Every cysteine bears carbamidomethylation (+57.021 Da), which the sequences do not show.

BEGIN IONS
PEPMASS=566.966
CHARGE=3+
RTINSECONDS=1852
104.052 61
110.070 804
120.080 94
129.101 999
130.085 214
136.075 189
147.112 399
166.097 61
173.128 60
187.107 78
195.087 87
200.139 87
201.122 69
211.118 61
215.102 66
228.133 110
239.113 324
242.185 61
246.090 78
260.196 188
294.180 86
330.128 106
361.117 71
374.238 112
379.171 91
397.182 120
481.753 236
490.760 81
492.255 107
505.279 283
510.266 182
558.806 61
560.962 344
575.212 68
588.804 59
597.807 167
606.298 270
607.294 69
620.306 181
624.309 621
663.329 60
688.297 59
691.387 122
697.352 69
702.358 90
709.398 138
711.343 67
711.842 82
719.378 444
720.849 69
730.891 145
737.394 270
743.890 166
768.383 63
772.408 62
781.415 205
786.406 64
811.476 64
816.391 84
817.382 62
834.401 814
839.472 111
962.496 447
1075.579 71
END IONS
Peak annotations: 104.052 M immonium | 110.070 H immonium | 129.101 y1-H2O | 130.085 y1-NH3 | 147.112 y1 | 187.107 int. DV-CO | 200.139 int. LN-CO | 211.118 a2 | 215.102 int. DV | 228.133 int. LN | 239.113 b2 | 242.185 y2-H2O | 246.090 int. MN | 260.196 y2 | 330.128 int. DVD | 361.117 int. DMN | 374.238 y3 | 379.171 b4-H2O | 397.182 b4 | 481.753 y8++ | 490.760 b9++ | 492.255 b5-H2O | 505.279 y4 | 510.266 b5 | 560.962 parent-H2O+++ | 588.804 b11-H2O++ | 597.807 b11++ | 606.298 b6-H2O | 620.306 y5 | 624.309 b6 | 663.329 b12++ | 709.398 a7 | 711.343 b13-H2O++ | 711.842 b13-NH3++ | 719.378 y6 | 730.891 y13++ | 737.394 b7 | 768.383 b14-NH3++ | 772.408 y14-H2O++ | 781.415 y14++ | 816.391 y7-H2O | 817.382 y7-NH3 | 834.401 y7 | 962.496 y8 | 1075.579 y9
Best match: HTGTLNIKDVDMNIK, 0.99
PTMs: none
Residues whose order the peaks leave open: G3-T4

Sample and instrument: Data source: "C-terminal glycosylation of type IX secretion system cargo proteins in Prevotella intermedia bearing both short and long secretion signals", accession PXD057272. The sample was prepared from Prevotella intermedia ATCC 25611 = DSM 20706. The sample: strain: ATCC 25611; medium: brain-heart infusion and tryptic soy broth with hemin, vitamin K and cysteine; time: 24 h growth. The digest was prepared with trypsin. The mass spectrometer was Orbitrap Fusion Lumos.